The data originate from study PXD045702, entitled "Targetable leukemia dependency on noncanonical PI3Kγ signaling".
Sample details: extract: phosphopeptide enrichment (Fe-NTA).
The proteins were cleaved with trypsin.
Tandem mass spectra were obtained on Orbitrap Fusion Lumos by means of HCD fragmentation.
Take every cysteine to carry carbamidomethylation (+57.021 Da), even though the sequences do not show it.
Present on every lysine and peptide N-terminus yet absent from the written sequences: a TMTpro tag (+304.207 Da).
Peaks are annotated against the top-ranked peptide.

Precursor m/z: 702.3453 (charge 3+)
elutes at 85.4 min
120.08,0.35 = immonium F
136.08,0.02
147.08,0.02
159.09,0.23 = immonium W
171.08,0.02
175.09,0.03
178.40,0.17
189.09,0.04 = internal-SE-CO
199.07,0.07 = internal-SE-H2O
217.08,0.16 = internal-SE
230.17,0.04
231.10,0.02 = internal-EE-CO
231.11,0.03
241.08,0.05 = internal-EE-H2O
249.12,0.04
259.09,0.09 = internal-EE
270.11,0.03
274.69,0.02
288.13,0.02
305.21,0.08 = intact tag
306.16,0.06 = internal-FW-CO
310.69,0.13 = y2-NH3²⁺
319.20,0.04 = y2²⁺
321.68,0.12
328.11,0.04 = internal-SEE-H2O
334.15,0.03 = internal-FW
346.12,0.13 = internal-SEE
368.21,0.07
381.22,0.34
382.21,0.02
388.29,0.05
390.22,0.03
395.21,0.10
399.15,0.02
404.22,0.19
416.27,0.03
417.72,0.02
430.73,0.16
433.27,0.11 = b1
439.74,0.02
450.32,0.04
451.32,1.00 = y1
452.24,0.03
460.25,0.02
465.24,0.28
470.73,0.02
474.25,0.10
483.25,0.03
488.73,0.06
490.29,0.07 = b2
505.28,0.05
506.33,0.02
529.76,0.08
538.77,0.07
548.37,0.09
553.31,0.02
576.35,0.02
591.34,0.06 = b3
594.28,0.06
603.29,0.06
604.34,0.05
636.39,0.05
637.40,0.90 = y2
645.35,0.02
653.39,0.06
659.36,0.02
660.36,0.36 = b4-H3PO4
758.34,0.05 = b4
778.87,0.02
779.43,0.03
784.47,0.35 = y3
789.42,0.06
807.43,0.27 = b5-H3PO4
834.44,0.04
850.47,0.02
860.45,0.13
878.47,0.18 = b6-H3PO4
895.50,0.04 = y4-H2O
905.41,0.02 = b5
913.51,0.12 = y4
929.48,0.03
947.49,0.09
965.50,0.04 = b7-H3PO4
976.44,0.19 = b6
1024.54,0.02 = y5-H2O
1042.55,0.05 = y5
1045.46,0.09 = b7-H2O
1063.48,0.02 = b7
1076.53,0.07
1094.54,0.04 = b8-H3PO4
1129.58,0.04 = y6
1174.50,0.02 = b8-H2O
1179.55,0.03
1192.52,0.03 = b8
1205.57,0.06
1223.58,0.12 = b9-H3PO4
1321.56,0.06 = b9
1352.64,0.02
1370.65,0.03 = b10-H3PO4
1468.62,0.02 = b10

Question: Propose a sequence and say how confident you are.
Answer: QGTS[+79.9663]FASEEFWK
Conf.: confident